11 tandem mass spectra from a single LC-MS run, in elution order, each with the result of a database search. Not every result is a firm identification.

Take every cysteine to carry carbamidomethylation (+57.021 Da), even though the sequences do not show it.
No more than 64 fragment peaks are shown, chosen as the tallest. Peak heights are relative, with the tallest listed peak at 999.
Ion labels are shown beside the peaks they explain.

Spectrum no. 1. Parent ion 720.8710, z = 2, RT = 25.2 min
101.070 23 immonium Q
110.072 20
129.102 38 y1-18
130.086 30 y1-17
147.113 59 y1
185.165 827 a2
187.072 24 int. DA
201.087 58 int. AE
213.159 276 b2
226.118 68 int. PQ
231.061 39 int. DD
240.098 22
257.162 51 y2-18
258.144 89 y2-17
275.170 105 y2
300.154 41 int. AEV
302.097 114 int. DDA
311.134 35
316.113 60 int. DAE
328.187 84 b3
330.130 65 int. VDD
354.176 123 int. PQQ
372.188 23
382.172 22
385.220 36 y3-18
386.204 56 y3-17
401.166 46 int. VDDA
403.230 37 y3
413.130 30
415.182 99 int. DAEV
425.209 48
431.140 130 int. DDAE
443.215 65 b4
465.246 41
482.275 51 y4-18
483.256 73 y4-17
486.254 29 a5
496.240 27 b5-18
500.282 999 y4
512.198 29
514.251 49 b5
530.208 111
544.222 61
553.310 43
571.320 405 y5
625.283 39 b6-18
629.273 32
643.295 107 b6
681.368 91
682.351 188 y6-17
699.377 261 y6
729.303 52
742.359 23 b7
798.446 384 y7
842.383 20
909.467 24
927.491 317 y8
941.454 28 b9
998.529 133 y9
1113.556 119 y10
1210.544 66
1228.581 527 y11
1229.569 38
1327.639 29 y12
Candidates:
1. LVDDAEVQAPQQK, probability 0.99
Chemical formula: C61H101N17O23; Monoisotopic mass: 1439.7256 Da; Protein: Vps72/YL1 C-terminal domain-containing protein (SMACR_02215, A0A8S8ZV02); Order taken from the database: none

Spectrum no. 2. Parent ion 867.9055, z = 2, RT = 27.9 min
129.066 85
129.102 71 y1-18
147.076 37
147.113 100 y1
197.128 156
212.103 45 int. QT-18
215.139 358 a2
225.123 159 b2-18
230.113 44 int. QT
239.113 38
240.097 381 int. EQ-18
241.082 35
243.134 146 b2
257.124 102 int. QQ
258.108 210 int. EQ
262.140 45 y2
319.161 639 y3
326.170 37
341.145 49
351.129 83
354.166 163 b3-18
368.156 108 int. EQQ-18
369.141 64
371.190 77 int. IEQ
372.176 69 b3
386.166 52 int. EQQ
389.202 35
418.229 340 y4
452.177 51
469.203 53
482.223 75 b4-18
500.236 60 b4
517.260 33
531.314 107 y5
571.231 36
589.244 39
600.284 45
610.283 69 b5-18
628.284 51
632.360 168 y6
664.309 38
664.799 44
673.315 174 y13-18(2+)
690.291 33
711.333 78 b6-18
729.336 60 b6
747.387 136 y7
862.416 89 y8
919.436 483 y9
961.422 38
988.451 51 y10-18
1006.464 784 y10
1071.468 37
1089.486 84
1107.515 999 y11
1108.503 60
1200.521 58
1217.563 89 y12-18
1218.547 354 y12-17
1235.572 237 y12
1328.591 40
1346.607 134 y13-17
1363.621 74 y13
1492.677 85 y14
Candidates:
1. EIEQQTSGDDTLVGDK, probability 0.99
Chemical formula: C70H115N19O32; Monoisotopic mass: 1733.7956 Da; Protein: Uncharacterized protein (SMACR_08289, A0A8S8ZPF2); Order taken from the database: E1-I2

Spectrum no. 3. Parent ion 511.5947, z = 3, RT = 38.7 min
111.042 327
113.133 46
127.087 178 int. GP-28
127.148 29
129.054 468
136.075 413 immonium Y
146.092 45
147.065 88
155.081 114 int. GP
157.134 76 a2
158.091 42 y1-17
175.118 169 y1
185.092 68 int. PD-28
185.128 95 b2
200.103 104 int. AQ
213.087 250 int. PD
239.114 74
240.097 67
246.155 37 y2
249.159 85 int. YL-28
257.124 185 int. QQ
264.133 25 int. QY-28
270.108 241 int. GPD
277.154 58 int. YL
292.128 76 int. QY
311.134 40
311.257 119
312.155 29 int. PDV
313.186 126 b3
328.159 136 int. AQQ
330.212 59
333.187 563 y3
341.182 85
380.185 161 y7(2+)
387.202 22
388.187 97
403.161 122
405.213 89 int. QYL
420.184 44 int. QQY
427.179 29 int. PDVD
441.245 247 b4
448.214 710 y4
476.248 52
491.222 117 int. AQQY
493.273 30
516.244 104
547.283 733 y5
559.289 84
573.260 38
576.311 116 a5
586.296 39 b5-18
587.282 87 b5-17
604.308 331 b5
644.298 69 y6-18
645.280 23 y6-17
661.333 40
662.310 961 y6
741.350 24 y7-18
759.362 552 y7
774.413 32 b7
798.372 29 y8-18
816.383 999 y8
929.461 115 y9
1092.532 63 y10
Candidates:
1. IAQQYLGPDVDSAR, probability 0.99
Chemical formula: C66H105N19O23; Monoisotopic mass: 1531.7631 Da; Protein: Alpha-mannosidase (SMACR_00353, A0A8S8ZHH8); Order taken from the database: I1-A2

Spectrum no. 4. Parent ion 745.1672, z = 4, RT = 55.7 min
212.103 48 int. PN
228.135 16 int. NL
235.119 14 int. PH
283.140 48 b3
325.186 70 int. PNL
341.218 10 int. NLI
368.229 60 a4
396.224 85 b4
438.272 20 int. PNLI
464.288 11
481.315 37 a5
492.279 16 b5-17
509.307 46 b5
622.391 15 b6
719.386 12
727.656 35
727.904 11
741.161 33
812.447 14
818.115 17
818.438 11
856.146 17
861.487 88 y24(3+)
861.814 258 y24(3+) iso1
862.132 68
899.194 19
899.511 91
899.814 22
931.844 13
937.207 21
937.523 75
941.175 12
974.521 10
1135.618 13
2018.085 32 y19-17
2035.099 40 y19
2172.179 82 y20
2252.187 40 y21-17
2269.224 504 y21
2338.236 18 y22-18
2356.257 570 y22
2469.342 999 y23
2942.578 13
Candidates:
1. APNLILSPHAAGGRPQGAEQLIVENLRR, probability 0.90
Chemical formula: C129H217N43O38; Monoisotopic mass: 2976.6370 Da; Protein: D-isomer specific 2-hydroxyacid dehydrogenase NAD-binding domain-containing protein (SMACR_09303, A0A8S8ZUD4); Order taken from the database: A1-N3, A10-R28

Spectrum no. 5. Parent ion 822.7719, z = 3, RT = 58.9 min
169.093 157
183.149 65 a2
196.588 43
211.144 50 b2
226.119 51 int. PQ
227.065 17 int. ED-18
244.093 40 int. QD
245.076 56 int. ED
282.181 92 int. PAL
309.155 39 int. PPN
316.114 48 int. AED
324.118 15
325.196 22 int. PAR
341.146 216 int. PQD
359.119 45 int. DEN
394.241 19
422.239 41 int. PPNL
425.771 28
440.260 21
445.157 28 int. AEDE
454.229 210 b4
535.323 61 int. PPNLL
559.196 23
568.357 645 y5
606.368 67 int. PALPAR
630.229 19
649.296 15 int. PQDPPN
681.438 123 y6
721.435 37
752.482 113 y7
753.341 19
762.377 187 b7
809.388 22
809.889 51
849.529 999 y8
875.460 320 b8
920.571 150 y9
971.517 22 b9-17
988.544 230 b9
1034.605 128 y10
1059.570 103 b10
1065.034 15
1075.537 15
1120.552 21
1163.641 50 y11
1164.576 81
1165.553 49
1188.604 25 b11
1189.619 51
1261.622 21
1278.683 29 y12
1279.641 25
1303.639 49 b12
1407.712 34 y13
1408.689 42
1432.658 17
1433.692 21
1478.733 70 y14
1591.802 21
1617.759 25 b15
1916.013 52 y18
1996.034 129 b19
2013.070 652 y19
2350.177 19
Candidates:
1. LPQDPPNLLAEDENAPALPARPK, probability 0.99
Chemical formula: C109H176N30O35; Monoisotopic mass: 2465.2914 Da; Protein: Cytoskeleton assembly control protein SLA2 (SMACR_05400, A0A8S8ZMF4); Order taken from the database: L1-P2, Q3-D4, P6-N7, A20-K23

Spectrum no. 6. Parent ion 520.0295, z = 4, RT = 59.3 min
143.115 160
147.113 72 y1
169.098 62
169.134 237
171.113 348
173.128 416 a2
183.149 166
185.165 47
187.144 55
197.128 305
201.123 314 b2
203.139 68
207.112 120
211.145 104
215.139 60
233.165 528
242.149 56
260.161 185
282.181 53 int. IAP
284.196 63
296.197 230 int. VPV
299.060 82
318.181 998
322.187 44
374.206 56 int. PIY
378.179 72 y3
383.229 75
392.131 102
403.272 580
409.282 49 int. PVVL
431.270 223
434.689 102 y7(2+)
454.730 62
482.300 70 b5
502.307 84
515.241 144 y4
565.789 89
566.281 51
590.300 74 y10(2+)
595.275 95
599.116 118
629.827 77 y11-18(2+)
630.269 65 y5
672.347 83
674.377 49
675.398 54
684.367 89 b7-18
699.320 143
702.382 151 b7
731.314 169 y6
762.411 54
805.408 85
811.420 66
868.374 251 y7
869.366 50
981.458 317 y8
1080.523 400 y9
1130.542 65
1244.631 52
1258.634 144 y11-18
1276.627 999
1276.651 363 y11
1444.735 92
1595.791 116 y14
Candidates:
1. SIAPIYGVPVVLHTDHCAK, probability 0.99
Chemical formula: C94H149N25O26S; Monoisotopic mass: 2076.0826 Da; Protein: Fructose-bisphosphate aldolase (SMACR_08213, A0A8S8ZDL3); Order taken from the database: S1-I2, A3-I5, Y6-G7, C17-A18

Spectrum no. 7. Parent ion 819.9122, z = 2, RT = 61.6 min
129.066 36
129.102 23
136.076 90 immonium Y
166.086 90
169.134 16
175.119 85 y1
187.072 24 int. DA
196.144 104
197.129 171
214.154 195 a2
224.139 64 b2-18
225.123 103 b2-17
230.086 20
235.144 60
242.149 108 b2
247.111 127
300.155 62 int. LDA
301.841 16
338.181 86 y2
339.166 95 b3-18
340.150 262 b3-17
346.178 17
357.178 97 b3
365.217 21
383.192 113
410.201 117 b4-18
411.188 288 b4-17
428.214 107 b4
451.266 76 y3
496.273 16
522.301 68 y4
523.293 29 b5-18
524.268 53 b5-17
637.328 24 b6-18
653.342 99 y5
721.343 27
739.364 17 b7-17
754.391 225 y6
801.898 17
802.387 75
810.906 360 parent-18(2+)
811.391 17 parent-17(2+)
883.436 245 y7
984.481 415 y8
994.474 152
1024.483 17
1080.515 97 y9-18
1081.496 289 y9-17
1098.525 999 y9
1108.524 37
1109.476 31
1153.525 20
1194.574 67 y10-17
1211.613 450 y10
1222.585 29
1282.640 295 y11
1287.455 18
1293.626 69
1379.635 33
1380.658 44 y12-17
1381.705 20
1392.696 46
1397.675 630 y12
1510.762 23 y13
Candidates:
1. QLDALNTETMALYR, probability 0.99
Chemical formula: C70H115N19O24S; Monoisotopic mass: 1637.8083 Da; Protein: t-SNARE coiled-coil homology domain-containing protein (SMACR_07391, A0A8S8ZL40); Order taken from the database: none

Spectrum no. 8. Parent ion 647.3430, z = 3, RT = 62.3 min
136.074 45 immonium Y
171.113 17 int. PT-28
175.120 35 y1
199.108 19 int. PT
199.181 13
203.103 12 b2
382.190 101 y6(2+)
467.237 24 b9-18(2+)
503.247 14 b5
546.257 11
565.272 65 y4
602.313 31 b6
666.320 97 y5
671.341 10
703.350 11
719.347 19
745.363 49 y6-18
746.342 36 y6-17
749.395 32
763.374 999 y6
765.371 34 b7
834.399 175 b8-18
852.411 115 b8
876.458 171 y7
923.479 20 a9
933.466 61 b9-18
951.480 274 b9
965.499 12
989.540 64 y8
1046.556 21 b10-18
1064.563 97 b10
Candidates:
1. TTGKDVYSVILPTFNER, probability 0.99
Chemical formula: C87H138N22O28; Monoisotopic mass: 1939.0051 Da; Protein: Dolichol-phosphate mannosyltransferase subunit 1 (SMACR_08577, A0A8S8ZQR8); Order taken from the database: G3-D5, F14-E16

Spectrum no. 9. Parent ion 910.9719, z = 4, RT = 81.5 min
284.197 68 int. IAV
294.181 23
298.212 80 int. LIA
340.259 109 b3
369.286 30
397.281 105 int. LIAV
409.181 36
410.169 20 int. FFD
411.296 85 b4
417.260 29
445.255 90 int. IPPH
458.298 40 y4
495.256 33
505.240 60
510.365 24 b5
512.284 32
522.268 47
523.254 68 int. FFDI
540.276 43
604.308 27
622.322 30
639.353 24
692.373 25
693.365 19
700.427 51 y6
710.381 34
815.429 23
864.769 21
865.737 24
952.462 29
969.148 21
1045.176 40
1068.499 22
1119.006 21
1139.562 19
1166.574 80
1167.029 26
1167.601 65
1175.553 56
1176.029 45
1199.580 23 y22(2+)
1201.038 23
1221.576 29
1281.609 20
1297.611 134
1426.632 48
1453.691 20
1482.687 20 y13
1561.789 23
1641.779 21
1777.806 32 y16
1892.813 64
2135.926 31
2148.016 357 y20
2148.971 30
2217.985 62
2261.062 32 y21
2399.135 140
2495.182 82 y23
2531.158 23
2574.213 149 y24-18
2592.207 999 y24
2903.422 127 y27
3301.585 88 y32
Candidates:
1. ILIAVGGNPTIPPHIPGSEHGTNSDGFFDIETLPK, probability 0.90
Chemical formula: C165H254N42O51; Monoisotopic mass: 3639.8573 Da; Protein: Glutathione reductase (SMACR_04094, A0A8S8ZM05); Order taken from the database: G6-N8, P9-I11, P16-E19, H20-T22, N23-D29, I30-E31, T32-K35

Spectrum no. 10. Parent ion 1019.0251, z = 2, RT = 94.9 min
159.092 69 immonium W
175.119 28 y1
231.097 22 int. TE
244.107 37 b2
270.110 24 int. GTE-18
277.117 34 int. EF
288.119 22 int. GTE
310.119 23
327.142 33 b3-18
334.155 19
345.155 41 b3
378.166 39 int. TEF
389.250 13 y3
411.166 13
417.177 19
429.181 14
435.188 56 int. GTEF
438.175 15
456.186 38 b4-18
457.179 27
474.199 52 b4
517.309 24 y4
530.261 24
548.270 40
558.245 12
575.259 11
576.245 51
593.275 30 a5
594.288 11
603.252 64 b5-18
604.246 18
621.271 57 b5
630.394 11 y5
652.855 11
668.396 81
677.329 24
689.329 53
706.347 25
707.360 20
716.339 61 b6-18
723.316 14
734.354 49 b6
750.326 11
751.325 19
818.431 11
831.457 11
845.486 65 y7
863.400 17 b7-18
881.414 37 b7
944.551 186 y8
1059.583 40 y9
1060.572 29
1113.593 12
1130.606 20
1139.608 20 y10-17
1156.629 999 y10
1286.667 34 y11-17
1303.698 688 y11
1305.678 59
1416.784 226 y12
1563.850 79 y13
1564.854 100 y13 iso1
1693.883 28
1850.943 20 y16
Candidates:
1. WGTEFIFPDVNTIQTLR, probability 0.99
Chemical formula: C95H141N23O27; Monoisotopic mass: 2036.0367 Da; Protein: cellulase (SMACR_01445, A0A8S8ZUE1); Order taken from the database: N11-T12, T15-L16

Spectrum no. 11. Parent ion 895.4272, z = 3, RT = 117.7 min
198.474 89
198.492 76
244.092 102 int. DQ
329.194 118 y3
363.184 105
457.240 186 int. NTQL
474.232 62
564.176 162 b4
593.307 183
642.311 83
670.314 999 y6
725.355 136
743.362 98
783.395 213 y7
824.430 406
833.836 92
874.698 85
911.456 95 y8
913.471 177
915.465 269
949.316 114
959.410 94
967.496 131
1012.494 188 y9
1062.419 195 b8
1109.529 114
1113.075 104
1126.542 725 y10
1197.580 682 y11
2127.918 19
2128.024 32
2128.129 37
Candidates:
1. [+42.0106]-MDQM[+15.9949]EQQLAQLLANTQLPDEGPR, probability 0.60
2. [+42.0106]-M[+15.9949]DQMEQQLAQLLANTQLPDEGPR, probability 0.30
Positional isomers that this scan does not fully resolve.
Protein: Importin N-terminal domain-containing protein (SMACR_04697, A0A8S8ZN91)

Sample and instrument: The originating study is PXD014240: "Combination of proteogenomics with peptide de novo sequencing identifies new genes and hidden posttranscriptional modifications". Species of origin: Sordaria macrospora. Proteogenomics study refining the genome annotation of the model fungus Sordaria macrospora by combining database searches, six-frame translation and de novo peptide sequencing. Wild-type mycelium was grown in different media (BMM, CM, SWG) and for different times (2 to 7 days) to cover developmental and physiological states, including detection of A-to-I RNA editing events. Recorded for this sample: strain: R19027 (wild type); genotype: wild type; genome: PRJNA391581; material: mycelium; time: 7 days; medium: BMM liquid medium; method: trypsin digestion, pH 8. enzyme=trypsin.